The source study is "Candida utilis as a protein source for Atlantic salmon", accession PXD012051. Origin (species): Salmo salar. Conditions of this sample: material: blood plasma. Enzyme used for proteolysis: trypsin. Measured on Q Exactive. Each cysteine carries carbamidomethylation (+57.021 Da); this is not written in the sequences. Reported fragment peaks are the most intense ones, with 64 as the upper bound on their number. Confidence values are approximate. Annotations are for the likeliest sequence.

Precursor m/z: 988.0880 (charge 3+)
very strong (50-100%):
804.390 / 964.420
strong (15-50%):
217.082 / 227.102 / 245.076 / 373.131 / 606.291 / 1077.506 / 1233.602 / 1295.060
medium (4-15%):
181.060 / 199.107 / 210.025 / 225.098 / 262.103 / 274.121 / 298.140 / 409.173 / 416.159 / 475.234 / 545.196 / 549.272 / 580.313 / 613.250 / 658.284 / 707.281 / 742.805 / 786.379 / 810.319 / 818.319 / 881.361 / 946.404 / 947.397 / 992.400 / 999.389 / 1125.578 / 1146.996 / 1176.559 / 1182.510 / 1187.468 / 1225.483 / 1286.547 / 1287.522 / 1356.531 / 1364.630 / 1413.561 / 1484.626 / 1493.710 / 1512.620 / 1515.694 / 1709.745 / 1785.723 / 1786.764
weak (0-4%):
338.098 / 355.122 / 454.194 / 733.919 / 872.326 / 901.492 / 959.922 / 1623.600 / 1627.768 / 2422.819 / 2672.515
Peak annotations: 549.272 [y4] | 606.291 [y5] | 804.390 [y7] | 964.420 [y8] | 1077.506 [y9] | 1233.602 [y11] | 1364.630 [y12] | 1295.060 [y24++] | 245.076 [b2] | 373.131 [b3] | 786.379 [y7-H2O] | 946.404 [y8-H2O] | 947.397 [y8-NH3] | 1286.547 [y24-NH3++] | 355.122 [b3-H2O] | 217.082 [a2] | 199.107 [PT internal] | 227.102 [PE internal] | 274.121 [LC internal] | 298.140 [PEA internal] | 416.159 [CPTG internal] | 658.284 [PTGCEL internal]
Top candidate: DEQPEAGGCTHASEQMGVLCPTGCELK isolated at M+1
Estimated probability: 60%
Next best: DEQPEAGGCTHASEQ[Deamidated]MGVLCPTGCELK (30%)
The extra dalton could be deamidation or an isotope peak.
Organism: Salmo salar
Measured neutral mass: 2961.242 Da (M+1 peak)